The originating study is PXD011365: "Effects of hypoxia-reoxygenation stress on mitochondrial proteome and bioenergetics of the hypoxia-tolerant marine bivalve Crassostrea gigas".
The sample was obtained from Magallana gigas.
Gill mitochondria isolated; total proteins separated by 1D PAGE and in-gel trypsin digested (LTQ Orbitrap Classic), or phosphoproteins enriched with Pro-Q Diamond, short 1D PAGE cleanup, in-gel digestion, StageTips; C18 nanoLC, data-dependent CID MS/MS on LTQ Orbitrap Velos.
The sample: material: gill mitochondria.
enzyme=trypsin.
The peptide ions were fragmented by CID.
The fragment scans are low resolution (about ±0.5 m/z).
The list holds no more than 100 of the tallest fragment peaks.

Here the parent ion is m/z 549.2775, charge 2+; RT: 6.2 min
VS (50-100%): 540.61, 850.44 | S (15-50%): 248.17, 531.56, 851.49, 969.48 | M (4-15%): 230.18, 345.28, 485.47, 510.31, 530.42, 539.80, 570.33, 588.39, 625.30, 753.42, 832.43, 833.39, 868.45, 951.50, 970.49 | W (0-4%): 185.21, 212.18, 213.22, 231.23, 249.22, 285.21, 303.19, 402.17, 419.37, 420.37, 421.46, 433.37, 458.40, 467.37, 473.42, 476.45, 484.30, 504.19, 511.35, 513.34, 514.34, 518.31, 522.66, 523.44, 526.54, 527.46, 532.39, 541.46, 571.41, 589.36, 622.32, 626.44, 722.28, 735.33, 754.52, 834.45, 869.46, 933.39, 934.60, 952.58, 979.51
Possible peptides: {"KTDKDFDTK": "confident"}
Formula: C47H76N12O18
Precursor mass error: +0.4 ppm
Intensity explained: 78%
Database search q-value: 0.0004
Neutral mass: 1096.540 Da
Fragment assignments:
540.61 precursor-H2O^2
850.44 b7
248.17 y2
851.49 b7 13C
969.48 y8
485.47 y8^2
510.31 y4
951.50 b8
833.39 b7-NH3
753.42 y6
570.33 b5-H2O
970.49 y8 13C
588.39 b5
832.43 b7-H2O
868.45 y7
625.30 y5
952.58 b8 13C
473.42 b4
511.35 y4 13C
834.45 b7-NH3 13C
869.46 y7 13C
754.52 y6 13C
589.36 b5 13C
626.44 y5 13C